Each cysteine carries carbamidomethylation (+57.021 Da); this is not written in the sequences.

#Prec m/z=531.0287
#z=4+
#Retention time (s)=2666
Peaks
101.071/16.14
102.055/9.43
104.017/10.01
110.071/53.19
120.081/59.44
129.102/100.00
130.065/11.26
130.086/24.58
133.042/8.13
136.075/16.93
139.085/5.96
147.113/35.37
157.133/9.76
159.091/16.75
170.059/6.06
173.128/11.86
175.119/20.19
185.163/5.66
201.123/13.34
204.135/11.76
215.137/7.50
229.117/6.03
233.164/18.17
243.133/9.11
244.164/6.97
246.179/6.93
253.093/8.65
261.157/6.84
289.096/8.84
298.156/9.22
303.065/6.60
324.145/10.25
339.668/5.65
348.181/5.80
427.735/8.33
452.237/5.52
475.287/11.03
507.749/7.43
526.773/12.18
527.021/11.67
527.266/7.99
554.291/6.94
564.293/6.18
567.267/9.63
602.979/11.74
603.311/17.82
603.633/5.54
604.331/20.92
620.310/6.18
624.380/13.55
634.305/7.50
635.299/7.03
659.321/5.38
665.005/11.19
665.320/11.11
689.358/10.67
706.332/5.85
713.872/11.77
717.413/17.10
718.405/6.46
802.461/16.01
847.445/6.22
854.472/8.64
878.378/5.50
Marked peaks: y1 +K at 147.113, y2 +V at 246.179, y4 +TQ at 475.287, y5 +E at 604.331, y6 +L at 717.413, y7 +H at 854.472, y7²⁺ at 427.735, y8²⁺ +C at 507.749, y9²⁺ +L at 564.293, y12²⁺ +GEL at 713.872, y15³⁺ +HDK at 602.979, y16³⁺ +W at 665.005, b3 +KWH at 452.237, b4 +D at 567.267, b5²⁺ +K at 348.181, b9²⁺ at 554.291, b10²⁺ +C at 634.305, y1-H2O at 129.102, y1-NH3 at 130.086, b2-NH3 at 298.156, b5-NH3²⁺ at 339.668, parent-NH3⁴⁺ at 526.773, imm Q at 101.071, imm E at 102.055, imm H at 110.071, imm C(cam) at 133.042, imm W at 159.091, parent-NH3⁴⁺ 13C at 527.021, y15³⁺ 13C at 603.311
Shortlist:
#1 KWHDKGELLCHLETQVK (99%)
Modified residues: only the fixed ones; Chemical formula: C94H149N27O27S; Calculated monoisotopic mass: 2120.0837 Da; Mass error: +0.9 ppm; Share of listed intensity explained: 56%; Stretches of unproven order: G6-L8, T14-Q15

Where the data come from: The biological source of the sample is Homo sapiens. Conditions of this sample: material: ejaculated spermatozoa. Protein digestion was performed with trypsin. Fragmentation type: HCD.